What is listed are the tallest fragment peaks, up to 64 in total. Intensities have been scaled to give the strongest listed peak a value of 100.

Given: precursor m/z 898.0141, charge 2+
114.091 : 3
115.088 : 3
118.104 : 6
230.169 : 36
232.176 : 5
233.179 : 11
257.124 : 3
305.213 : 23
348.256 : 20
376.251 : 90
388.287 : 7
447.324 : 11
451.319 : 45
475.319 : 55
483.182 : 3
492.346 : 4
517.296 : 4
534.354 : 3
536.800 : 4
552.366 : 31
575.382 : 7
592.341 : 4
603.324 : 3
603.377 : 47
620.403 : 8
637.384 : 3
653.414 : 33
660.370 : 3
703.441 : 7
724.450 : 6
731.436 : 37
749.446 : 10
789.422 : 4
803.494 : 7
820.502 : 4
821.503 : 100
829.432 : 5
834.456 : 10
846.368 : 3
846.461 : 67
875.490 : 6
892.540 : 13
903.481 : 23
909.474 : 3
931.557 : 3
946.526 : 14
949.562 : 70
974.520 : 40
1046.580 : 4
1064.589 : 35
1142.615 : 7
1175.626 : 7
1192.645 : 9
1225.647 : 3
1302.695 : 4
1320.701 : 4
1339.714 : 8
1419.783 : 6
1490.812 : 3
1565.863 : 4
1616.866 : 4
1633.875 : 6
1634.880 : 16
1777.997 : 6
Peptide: (+304.21)-AVQQN(+0.98)GAPATTK(+304.21) (confident, 99%)
Modified residues: a TMTpro tag on the N-terminus, deamidation on N5 and a TMTpro tag on K12; Formula: C65[13C]14H133N17[15N]4O25; Calculated monoisotopic mass: 1794.0133 Da; Intensity explained: 82%; Backbone bonds with an ion: 11 of 11; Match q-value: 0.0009; Protein: Very long chain fatty acid elongase 1 (Elovl1, Q9JLJ5); Residues: 264-275; Organism: Mus musculus
Ions assigned:
mz,ion
821.503,y5
376.251,b1
949.562,y7
846.461,b5
475.319,b2
603.377,b3
451.319,y1
974.520,b7
731.436,b4
1064.589,y8
653.414,y3
552.366,y2
903.481,b6
305.213,cleaved tag
348.256,a1
946.526,a7
892.540,y6
447.324,a2
1192.645,y9
1142.615,b9
703.441,a4
803.494,y5-H2O
575.382,a3
1175.626,y9-NH3
1419.783,y11
875.490,a6
724.450,y4
829.432,b5-NH3
1046.580,y8-H2O
1320.701,y10
1302.695,y10-H2O
931.557,y7-H2O
534.354,y2-H2O
257.124,internal QQ
1225.647,b10-H2O

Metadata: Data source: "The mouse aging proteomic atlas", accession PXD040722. The sample was prepared from Mus musculus. Recorded for this sample: strain: C57BL/6J; genotype: wild type; mixed in run: ages 6, 15, 24 and 30 months. Proteins were digested with trypsin. Acquired on Orbitrap Fusion Lumos.